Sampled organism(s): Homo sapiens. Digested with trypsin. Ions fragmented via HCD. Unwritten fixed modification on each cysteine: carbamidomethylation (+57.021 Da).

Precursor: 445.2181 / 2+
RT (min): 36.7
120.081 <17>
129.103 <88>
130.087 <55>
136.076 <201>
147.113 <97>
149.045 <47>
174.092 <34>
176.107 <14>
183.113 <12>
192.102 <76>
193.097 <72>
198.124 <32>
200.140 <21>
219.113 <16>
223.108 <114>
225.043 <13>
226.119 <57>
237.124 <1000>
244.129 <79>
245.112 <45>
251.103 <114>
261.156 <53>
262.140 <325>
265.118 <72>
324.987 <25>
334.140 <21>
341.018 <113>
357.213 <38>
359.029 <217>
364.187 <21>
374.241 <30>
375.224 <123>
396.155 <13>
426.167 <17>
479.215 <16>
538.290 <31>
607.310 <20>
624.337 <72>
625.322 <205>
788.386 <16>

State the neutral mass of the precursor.
M = (m/z − 1.00728) × 2 = 888.422 Da.

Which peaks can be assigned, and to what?
mz,ion
147.113,y1 +K
262.140,y2 +N[Deamidated]
375.224,y3 +L
538.290,y4 +Y
625.322,y5 +S
788.386,y6 +Y
265.118,b2 +TY
129.103,y1-H2O
130.087,y1-NH3
244.129,y2-H2O
245.112,y2-NH3
357.213,y3-H2O
607.310,y5-H2O
334.140,b3-H2O
237.124,a2
223.108,internal YS-CO
251.103,internal YS
364.187,internal SYL
479.215,internal SYLN[Deamidated]
136.076,imm. Y

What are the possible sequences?
TYSYLN[Deamidated]K
Estimated probability: 0.99

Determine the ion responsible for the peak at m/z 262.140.
Ion: y2. m/z: 262.140. Corresponds to the last 2 residues (NK), charge 1+.

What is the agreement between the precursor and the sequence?
The deviation from the calculated m/z of 445.2187 is -1.4 ppm.

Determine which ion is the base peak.
The ion a2 gives the peak at m/z 237.124; it corresponds to the first 2 residues (TY), charge 1+, minus CO.